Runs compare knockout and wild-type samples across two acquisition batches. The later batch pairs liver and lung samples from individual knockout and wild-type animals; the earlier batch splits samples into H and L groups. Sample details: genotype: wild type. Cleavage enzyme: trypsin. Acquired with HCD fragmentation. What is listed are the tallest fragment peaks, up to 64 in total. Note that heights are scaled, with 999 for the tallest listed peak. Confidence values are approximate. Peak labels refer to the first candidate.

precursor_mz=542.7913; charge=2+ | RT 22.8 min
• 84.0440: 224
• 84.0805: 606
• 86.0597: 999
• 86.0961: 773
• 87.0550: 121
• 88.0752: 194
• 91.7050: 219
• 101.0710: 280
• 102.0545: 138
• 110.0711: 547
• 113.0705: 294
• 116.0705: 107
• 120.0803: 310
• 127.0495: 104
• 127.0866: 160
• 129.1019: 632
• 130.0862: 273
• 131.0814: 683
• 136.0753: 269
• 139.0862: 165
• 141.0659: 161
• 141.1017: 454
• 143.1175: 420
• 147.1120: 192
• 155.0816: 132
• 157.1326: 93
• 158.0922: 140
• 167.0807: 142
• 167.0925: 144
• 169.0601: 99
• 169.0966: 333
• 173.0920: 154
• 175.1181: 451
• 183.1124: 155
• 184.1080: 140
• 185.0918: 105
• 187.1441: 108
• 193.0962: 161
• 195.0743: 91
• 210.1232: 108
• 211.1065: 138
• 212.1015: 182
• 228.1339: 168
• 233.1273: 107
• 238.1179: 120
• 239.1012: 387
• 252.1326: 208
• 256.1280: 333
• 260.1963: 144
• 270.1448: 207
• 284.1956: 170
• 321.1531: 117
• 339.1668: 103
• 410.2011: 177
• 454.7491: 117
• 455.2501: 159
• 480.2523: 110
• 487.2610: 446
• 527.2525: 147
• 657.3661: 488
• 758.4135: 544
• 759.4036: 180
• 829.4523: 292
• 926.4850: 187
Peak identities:
175.12 → y1 +R
487.26 → y4 +PNT
657.37 → y6 +LG
758.41 → y7 +T
829.45 → y8 +A
256.13 → b2 +[Carbamidomethyl]-TP
158.09 → y1-NH3
527.25 → y5-NH3
454.75 → y9-H2O 2+
238.12 → b2-H2O
410.20 → b4-H2O
131.08 → a1
228.13 → a2
252.13 → int(PAT-H2O)
270.14 → int(PAT)
86.10 → imm L/I
87.06 → imm N
Proposed sequence: [Carbamidomethyl]-TPATLGPNTR (70%) or anything else (30%)